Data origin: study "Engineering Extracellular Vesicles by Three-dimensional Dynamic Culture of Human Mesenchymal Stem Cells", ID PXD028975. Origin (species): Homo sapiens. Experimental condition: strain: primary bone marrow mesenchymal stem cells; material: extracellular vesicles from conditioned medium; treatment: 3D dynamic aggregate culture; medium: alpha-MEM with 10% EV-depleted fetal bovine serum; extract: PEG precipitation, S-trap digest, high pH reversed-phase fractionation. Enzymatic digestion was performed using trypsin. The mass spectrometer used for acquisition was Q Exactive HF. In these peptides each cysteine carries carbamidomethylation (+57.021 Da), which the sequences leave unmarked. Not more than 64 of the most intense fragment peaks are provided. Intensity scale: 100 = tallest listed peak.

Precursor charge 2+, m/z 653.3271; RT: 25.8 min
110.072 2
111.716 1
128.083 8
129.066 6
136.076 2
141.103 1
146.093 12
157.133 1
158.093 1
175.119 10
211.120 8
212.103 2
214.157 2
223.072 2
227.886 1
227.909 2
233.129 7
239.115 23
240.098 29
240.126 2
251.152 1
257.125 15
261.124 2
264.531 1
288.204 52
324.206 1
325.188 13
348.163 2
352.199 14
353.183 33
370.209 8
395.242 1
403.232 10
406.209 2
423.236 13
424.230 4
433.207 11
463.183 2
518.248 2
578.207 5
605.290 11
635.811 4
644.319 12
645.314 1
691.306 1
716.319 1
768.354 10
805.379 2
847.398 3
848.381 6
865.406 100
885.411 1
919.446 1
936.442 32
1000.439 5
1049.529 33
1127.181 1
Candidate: QQLAPYSDDLR
Match confidence: firm, 99%
Formula: C56H88N16O20
Calculated mass: 1304.6361 Da
Share of listed intensity explained: 83%
Bonds covered: 8 of 10
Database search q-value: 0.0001
Protein's organism: Bos taurus
Observed mass: 1304.640 Da
Order taken from the database: S7-D8
Peak annotations:
* 865.406 = y7
* 288.204 = y2
* 1049.529 = y9
* 353.183 = b3-NH3
* 936.442 = y8
* 240.098 = b2-NH3
* 239.115 = b2-H2O
* 257.125 = b2
* 352.199 = b3-H2O
* 423.236 = b4-H2O
* 644.319 = prec-H2O++
* 433.207 = y7++
* 605.290 = y5
* 768.354 = y6
* 403.232 = y3
* 175.119 = y1
* 370.209 = b3
* 233.129 = internal PY-CO
* 848.381 = y7-NH3
* 1000.439 = b9-H2O
* 578.207 = internal PYSDD
* 847.398 = y7-H2O
* 463.183 = internal PYSD
* 261.124 = internal PY
* 136.076 = imm(Y)
* 885.411 = b8-H2O
* 158.093 = y1-NH3